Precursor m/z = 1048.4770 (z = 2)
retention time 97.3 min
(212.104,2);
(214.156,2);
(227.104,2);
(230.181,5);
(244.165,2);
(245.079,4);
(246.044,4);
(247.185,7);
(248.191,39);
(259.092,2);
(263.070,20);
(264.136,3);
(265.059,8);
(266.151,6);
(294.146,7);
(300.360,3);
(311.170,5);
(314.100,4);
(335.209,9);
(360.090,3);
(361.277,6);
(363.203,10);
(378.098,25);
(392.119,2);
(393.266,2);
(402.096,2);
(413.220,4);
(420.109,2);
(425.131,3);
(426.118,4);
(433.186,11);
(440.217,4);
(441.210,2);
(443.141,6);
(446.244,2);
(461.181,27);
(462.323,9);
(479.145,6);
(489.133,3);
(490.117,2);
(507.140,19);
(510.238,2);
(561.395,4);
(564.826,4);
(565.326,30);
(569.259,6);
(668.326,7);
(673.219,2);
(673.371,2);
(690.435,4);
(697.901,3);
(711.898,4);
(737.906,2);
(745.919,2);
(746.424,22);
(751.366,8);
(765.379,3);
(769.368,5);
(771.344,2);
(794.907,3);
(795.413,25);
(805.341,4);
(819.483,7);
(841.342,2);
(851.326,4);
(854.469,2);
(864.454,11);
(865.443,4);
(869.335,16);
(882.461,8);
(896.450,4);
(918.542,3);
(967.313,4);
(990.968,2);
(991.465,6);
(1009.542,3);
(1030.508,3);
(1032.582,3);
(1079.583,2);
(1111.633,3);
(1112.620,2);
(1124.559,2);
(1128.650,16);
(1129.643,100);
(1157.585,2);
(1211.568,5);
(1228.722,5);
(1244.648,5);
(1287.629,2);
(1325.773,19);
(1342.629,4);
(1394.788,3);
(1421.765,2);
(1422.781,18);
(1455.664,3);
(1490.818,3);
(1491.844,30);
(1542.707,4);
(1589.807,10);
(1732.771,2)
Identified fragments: {"y2": 248.191, "y3": 361.277, "y4": 462.323, "y5": 561.395, "y6": 690.435, "y7": 819.483, "y8": 918.542, "y9": 1032.582, "y10": 1129.643, "y10++": 565.326, "y11": 1228.722, "y12": 1325.773, "y14": 1589.807, "y14++": 795.413, "y17++": 990.968, "b2": 263.070, "b3": 378.098, "b4": 507.140, "b8": 967.313, "y2-H2O": 230.181, "y10-H2O": 1111.633, "y10-NH3": 1112.620, "y13-H3PO4": 1394.788, "y13-H3PO4++": 697.901, "y14-H3PO4": 1491.844, "y14-H3PO4++": 746.424, "b3-CH4SO": 314.100, "b3-H2O": 360.090, "b4-CH4SO": 443.141, "b4-H2O": 489.133, "b6-H3PO4": 673.219, "b8-H3PO4": 869.335, "a4": 479.145, "int(PN)": 212.104, "int(EP)": 227.104, "int(DE)": 245.079, "int(EE)": 259.092, "int(PS[+79.9663])": 265.059, "int(VPN)": 311.170, "int(PNVE)": 440.217, "int(PS[+79.9663]PV)": 461.181, "int(PNVEE)": 569.259, "int(PNVEEV)": 668.326}
Putative IDs:
* DM[+15.9949]DEPS[+79.9663]PVPNVEEVTLPK[+4.0251], probability 99%
Mods: oxidation on M2, phosphorylation on S6 and a SILAC label on K18 | Elemental formula: C86H135[2H]4N20O36PS | Calculated mass: 2094.9370 Da | Precursor error: +1.2 ppm | Intensity explained: 67% | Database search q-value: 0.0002 | Protein match: SWI/SNF complex subunit SMARCC2 (SMARCC2, Q8TAQ2) | Precursor neutral mass: 2094.939 Da | Order not shown by the fragments: P5-S6, P17-K18

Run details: Source organism: Homo sapiens. Conditions of this sample: strain: Jurkat (CD22BBz CAR clone) co-incubated with NALM6; material: cells; time: 15 min co-incubation; extract: phosphopeptides (TiO2 and Fe-NTA enrichment); fraction: high pH fraction 11. Digest: trypsin. Fragment spectra were generated by HCD and measured on Q Exactive HF-X.